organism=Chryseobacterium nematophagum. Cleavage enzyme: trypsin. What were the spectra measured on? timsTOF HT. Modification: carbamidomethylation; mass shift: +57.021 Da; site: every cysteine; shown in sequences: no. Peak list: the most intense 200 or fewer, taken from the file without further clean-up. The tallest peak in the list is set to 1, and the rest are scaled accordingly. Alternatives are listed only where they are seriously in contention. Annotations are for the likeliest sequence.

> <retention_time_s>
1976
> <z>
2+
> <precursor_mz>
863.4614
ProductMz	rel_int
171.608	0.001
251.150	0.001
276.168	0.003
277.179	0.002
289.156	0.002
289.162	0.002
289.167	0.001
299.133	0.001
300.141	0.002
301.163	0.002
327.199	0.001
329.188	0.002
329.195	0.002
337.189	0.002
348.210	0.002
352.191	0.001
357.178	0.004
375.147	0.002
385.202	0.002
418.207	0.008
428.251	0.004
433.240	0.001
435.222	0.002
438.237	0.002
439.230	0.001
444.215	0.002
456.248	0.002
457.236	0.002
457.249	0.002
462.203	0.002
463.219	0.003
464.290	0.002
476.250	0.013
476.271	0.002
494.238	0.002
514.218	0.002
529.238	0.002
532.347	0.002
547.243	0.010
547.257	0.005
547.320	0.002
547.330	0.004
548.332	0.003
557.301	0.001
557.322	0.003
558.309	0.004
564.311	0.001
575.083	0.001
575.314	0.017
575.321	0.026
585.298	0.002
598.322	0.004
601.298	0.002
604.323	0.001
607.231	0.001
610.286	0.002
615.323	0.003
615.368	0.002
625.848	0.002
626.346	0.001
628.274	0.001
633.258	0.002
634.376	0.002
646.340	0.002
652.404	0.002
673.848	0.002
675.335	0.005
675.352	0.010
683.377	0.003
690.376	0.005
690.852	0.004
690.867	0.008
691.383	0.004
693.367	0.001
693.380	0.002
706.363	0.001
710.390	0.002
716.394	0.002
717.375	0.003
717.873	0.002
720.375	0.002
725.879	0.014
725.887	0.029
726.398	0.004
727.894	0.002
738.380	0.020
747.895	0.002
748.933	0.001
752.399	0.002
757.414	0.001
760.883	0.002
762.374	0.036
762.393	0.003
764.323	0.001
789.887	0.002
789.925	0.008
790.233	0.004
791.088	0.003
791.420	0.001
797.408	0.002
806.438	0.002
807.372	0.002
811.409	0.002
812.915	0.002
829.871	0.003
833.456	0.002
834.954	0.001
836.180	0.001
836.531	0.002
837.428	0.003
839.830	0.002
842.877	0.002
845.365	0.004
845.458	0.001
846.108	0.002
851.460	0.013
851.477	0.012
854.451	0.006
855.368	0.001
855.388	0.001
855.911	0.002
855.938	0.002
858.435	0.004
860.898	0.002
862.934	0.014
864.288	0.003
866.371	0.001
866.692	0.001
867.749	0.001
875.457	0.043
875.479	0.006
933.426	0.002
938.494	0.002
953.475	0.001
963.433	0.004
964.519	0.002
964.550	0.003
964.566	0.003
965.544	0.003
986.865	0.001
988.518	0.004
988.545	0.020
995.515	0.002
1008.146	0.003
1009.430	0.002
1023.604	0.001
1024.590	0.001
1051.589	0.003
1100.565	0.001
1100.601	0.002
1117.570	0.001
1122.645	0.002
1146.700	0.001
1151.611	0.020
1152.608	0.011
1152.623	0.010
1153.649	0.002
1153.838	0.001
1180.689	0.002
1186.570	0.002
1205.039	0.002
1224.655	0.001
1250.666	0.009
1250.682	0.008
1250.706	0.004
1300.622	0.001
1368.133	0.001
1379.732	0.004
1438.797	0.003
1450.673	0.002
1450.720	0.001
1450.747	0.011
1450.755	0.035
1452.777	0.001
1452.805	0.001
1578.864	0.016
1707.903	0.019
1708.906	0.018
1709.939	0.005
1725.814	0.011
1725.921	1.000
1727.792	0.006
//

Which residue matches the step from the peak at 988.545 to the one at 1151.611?
For a gap of 163.066, the match is tyrosine (Y), with residue mass 163.063.

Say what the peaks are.
276.168 = b2, 289.162 = y3, 329.195 = b3-H2O, 418.207 = y4, 438.237 = y8²⁺, 476.250 = b4, 529.238 = y5-H2O, 547.243 = y5, 547.320 = a5, 557.301 = b5-H2O, 575.321 = b5, 625.848 = y11²⁺, 626.346 = y11²⁺ M+1, 675.335 = y6, 710.390 = b12-H2O²⁺, 717.375 = y13-NH3²⁺, 717.873 = y13-NH3²⁺ M+1, 720.375 = b6-H2O, 725.879 = y13²⁺, 738.380 = b6, 747.895 = b13²⁺, 762.374 = y7, 789.925 = y14²⁺, 833.456 = b7-H2O, 851.460 = b7, 854.451 = parent-H2O²⁺, 858.435 = y8-NH3, 875.457 = y8, 964.550 = b8, 965.544 = b8 M+1, 988.545 = y9, 1051.589 = b9, 1151.611 = y10, 1152.608 = y10 M+1, 1152.623 = y10 M+1, 1250.666 = y11, 1379.732 = y12, 1450.755 = y13, 1578.864 = y14, 1725.921 = parent

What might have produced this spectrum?
1. FKAEVYILSKEEGGR [0.99]